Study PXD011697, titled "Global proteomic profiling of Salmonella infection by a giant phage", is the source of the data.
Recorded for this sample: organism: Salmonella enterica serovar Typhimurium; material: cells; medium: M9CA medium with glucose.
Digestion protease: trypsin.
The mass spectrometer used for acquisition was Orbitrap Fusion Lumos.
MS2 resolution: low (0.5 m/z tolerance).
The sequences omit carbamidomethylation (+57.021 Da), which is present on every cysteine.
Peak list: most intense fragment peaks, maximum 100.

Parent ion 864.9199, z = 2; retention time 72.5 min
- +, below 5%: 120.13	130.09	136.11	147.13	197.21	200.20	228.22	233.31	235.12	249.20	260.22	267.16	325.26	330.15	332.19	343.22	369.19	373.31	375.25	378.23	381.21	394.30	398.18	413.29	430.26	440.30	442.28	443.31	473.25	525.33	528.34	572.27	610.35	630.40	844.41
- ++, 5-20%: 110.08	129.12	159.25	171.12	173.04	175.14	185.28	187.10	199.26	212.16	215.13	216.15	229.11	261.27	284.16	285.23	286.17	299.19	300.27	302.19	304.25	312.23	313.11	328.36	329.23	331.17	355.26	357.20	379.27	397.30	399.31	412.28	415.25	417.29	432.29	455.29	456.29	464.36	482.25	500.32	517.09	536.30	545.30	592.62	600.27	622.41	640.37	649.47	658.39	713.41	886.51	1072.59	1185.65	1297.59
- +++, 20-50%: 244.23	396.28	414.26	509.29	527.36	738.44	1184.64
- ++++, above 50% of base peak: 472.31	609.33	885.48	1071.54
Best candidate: DGASTLLWFEHPAER
How sure: near certain
Mods: none
Molecular formula: C78H113N21O24
Calculated mass: 1727.8267 Da
Precursor mass error: -0.9 ppm
Bond coverage: 13 of 14
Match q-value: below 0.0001
Measured neutral mass: 1727.825 Da
Labelled peaks: immonium H at 110.08, immonium F at 120.13, immonium W at 159.25, b2+ at 173.04, y1+ at 175.14, b3+ at 244.23, y2-H2O+ at 286.17, y2+ at 304.25, b4+ at 331.17, y3-H2O+ at 357.20, y3+ at 375.25, b5-H2O+ at 414.26, b5-H2O+ isotope at 415.25, b5+ at 432.29, y4-NH3+ at 455.29, y4+ at 472.31, y4+ isotope at 473.25, b6-H2O+ or y8-H2O++ at 527.36, y8++ at 536.30, b6+ at 545.30, y5+ at 609.33, y5+ isotope at 610.35, a7+ at 630.40, b7-H2O+ at 640.37, b7+ at 658.39, b13++ at 713.41, y6+ at 738.44, b8+ at 844.41, y7+ at 885.48, y7+ isotope at 886.51, y8+ at 1071.54, y8+ isotope at 1072.59, y9+ at 1184.64, y9+ isotope at 1185.65, y10+ at 1297.59